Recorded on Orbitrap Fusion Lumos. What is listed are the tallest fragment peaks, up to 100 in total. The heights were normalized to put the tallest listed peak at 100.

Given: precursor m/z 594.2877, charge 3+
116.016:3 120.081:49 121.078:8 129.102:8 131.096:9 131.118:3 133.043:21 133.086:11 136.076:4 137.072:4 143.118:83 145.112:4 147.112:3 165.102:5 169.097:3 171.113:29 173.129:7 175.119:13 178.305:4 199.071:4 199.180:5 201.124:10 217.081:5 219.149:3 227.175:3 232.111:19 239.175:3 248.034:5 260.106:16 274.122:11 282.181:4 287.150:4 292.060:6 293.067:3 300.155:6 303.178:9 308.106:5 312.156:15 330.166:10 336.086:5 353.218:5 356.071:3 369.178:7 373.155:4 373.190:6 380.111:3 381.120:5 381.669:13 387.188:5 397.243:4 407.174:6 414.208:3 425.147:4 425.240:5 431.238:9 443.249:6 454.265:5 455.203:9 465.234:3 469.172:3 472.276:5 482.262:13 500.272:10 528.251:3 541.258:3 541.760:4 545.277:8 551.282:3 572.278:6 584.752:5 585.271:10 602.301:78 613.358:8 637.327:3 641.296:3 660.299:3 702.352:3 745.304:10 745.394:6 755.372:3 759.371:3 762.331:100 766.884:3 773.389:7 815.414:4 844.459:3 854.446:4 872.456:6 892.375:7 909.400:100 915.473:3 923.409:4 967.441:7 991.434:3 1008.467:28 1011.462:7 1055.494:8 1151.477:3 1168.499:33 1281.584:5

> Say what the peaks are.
{"175.119": "y1", "303.178": "y2", "431.238": "y3", "545.277": "y4", "602.301": "y5", "762.331": "y6", "381.669": "y6 2+", "909.400": "y7", "455.203": "y7 2+", "1008.467": "y8", "1168.499": "y9", "584.752": "y9 2+", "1281.584": "y10", "641.296": "y10 2+", "171.113": "b2", "300.155": "b3", "387.188": "b4", "500.272": "b5", "613.358": "b6", "773.389": "b7", "872.456": "b8", "414.208": "y3-NH3", "528.251": "y4-NH3", "585.271": "y5-NH3", "745.304": "y6-NH3", "373.155": "y6-NH3 2+", "892.375": "y7-NH3", "991.434": "y8-NH3", "1151.477": "y9-NH3", "369.178": "b4-H2O", "482.262": "b5-H2O", "755.372": "b7-H2O", "854.446": "b8-H2O", "143.118": "a2", "472.276": "a5", "745.394": "a7", "844.459": "a8", "173.129": "int SL-CO", "199.071": "int ES-H2O", "199.180": "int LI-CO", "201.124": "int SL", "217.081": "int ES", "227.175": "int LI", "232.111": "int C(cam)V-CO", "260.106": "int C(cam)V", "274.122": "int IC(cam)", "308.106": "int FC(cam)", "312.156": "int IES-H2O", "330.166": "int IES", "373.190": "int IC(cam)V", "407.174": "int C(cam)VF", "443.249": "int IESL", "120.081": "F immonium", "133.043": "C(cam) immonium"}

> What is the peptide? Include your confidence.
#1 GIESLIC(cam)VFC(cam)GNQQR - very strong, 99%

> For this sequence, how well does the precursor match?
A theoretical m/z of 594.2872 puts the error at +0.9 ppm.

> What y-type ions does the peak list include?
y1, y2, y3, y4, y5, y6, y7, y8, y9 and y10.